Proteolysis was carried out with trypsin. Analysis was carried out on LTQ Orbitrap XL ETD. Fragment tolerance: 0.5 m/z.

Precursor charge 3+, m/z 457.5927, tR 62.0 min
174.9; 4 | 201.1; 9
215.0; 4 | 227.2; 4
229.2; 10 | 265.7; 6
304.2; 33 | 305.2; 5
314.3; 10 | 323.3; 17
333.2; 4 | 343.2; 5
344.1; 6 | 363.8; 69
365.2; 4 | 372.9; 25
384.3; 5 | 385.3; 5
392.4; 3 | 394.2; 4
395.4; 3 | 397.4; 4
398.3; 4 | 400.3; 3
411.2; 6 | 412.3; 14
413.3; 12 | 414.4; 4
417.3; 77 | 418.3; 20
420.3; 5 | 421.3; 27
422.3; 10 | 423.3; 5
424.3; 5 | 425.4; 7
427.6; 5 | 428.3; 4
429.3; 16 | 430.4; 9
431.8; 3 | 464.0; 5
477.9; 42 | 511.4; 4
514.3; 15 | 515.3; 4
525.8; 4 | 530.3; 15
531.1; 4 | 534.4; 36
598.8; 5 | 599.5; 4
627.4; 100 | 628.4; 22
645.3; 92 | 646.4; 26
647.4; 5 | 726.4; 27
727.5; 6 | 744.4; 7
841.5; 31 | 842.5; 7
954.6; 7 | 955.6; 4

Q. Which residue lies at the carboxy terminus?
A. Residue: arginine (R).

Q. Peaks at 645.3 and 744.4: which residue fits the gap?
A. The distance between the peaks is 99.1, which fits the residue mass of valine (V), 99.1.

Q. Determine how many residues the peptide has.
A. Number of residues: 11.

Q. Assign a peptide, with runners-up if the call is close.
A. {"RLDELVDLLER": "99%"}

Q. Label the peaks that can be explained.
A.
304.2 y2
417.3 y3
530.3 y4
265.7 y4(2+)
645.3 y5
323.3 y5(2+)
744.4 y6
372.9 y6(2+)
429.3 y7(2+)
385.3 b3
514.3 b4
627.4 b5
726.4 b6
363.8 b6(2+)
841.5 b7
421.3 b7(2+)
954.6 b8
477.9 b8(2+)
534.4 b9(2+)
400.3 y3-17
412.3 b7-18(2+)
314.3 b5(2+) or y5-18(2+)
418.3 y3 13C
515.3 b4 13C
531.1 y4 13C
628.4 b5 13C
646.4 y5 13C
842.5 b7 13C
955.6 b8 13C

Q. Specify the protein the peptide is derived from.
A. Uncharacterized protein (TCDM_07495, V5DAE9), residues 225 to 235.

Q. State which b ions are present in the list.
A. b3, b4, b5, b6, b7, b8 and b9.